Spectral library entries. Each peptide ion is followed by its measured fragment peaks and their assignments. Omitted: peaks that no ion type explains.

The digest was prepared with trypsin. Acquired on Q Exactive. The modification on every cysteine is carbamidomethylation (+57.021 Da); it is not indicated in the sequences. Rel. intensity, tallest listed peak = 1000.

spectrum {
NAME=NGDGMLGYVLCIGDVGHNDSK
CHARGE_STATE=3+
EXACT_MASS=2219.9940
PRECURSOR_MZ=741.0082
Mass	intensity	Ion
104.053	193	M immonium
110.072	195	H immonium
129.102	519	y1-H2O
136.076	1000	Y immonium
144.077	227	a2
147.113	264	y1
172.072	389	b2
234.145	296	y2
320.161	348	int. GYV
463.214	244	y4
600.272	336	y5
657.293	434	y6
928.411	845	y9
1201.526	404	y11
1314.592	343	y12
}
Confidence in the match: very high, 99%

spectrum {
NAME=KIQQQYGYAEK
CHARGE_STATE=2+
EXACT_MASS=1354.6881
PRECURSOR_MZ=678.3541
Mass	intensity	Ion
101.071	74	Q immonium
101.108	85	a1
129.103	1000	y1-H2O
130.087	216	y1-NH3
136.076	387	Y immonium
147.113	197	y1
224.177	58	b2-H2O
257.125	98	int. QQ
258.145	173	y2-H2O
276.156	101	y2
292.130	43	int. QY
347.193	104	y3
370.246	33	b3
384.155	35	int. YGY
420.186	36	int. QQY
567.279	142	y5
730.341	104	y6
841.370	36	y7-NH3
846.447	51	b7
968.442	35	y8-H2O
1097.489	58	y9-NH3
1114.523	33	y9
1355.693	109	parent
}
Confidence in the match: very high, 99%

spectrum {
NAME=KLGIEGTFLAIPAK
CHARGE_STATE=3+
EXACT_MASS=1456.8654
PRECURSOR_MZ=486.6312
Mass	intensity	Ion
102.055	131	E immonium
120.081	1000	F immonium
129.103	542	y1-H2O
130.087	115	y1-NH3
147.113	229	y1
201.124	155	y2-NH3
218.151	153	y2
281.198	123	b3-H2O
299.208	124	b3
300.157	73	int. GIE
315.204	954	y3
428.287	105	y4
499.327	149	y5
846.477	72	b8
}
Confidence in the match: very high, 99%